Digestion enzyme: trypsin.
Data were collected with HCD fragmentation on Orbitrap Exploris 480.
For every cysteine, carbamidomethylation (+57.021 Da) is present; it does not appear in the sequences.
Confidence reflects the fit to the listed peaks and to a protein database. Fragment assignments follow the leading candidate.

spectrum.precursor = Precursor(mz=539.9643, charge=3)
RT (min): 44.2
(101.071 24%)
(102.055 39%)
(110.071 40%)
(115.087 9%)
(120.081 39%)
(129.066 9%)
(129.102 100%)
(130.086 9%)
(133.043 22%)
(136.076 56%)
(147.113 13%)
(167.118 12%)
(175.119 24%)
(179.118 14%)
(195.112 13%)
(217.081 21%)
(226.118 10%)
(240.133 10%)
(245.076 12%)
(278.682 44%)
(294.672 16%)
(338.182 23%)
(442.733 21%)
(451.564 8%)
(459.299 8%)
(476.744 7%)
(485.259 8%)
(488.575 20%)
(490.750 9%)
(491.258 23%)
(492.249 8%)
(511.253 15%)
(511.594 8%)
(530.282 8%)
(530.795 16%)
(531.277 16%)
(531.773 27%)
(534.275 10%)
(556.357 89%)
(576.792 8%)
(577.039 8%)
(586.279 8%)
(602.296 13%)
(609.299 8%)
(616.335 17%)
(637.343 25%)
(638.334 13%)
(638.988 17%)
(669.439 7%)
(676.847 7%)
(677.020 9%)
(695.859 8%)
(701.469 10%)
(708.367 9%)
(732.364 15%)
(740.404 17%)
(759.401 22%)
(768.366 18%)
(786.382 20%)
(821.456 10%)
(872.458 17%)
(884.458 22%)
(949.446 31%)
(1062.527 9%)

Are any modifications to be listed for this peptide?
No.

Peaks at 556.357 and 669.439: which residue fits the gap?
The step is 113.082; leucine or isoleucine (L/I) has residue mass 113.084 and matches it.

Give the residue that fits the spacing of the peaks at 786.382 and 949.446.
For a gap of 163.064, the match is tyrosine (Y), with residue mass 163.063.

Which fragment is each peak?
mz,ion
175.119,y1 +R
459.299,y4 +GKV
556.357,y5 +P
278.682,y5(2+)
669.439,y6 +L
695.859,y12(2+)
602.296,b5
786.382,b7 +PS
949.446,b8 +Y
1062.527,b9 +L
531.773,b9(2+)
768.366,b7-H2O
133.043,imm C(cam)
136.076,imm Y

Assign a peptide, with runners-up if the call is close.
  KVVCDPSYLPGKVR 0.99

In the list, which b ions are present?
b5, b7, b8 and b9.

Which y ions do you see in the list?
y1, y4, y5, y6 and y12.

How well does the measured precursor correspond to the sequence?
Computed m/z 539.9642, giving +0.1 ppm error.